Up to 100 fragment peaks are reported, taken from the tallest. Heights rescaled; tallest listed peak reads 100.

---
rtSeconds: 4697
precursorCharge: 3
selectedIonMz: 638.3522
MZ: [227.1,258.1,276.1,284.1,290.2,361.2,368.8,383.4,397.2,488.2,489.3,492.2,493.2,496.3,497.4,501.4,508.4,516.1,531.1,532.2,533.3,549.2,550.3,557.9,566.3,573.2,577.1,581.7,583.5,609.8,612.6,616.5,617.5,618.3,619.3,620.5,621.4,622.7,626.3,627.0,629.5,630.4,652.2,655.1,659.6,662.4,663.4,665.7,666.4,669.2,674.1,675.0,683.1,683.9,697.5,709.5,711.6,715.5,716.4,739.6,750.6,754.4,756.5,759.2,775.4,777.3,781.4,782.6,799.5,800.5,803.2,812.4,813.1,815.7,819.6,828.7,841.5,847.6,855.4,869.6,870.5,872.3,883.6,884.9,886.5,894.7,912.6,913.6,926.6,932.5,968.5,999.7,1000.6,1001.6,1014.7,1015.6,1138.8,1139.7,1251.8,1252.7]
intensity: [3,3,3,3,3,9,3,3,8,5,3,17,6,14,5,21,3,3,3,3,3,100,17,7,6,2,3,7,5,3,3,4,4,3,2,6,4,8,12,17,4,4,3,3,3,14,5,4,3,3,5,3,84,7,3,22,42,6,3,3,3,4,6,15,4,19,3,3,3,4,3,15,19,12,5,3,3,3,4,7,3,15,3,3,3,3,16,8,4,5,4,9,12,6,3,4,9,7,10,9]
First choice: AVILVSSELPELLGMADR, 99%
Precursor error: +0.4 ppm; Explained intensity: 65%; Protein match: Putative multiple sugar transport system ATP-binding protein (SAMN02745229_01099, A0A1M5WP58); Precursor neutral mass: 1912.035 Da; Order taken from the database: A1-V2, P10-E11, D17-R18
What each peak is: 549.2 -> y5 | 683.1 -> b13++ | 711.6 -> b14++ | 709.5 -> y13++ | 501.4 -> y9++ | 777.3 -> b15++ | 550.3 -> y5 isotope | 492.2 -> y4 | 912.6 -> b9 | 872.3 -> y16++ | 759.2 -> y14++ | 812.4 -> b16++ | 662.4 -> y6 | 496.3 -> b5 | 815.7 -> y15++ | 626.3 -> b12++ | 1251.8 -> b12 | 1252.7 -> b12 isotope | 1138.8 -> b11 | 361.2 -> y3 | 622.7 -> y11++ | 913.6 -> b9 isotope | 557.9 -> y10++ | 1139.7 -> b11 isotope | 493.2 -> y4 isotope | 497.4 -> b5 isotope | 663.4 -> y6 isotope | 583.5 -> b6 | 775.4 -> y7 | 781.4 -> b8-H2O | 290.2 -> y2 | 799.5 -> b8 | 284.1 -> b3

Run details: Sample conditions: medium: YCFA medium. The sample was digested using trypsin. Fragmentation method: CID. Low-resolution MS/MS; allow 0.5 m/z on fragment masses.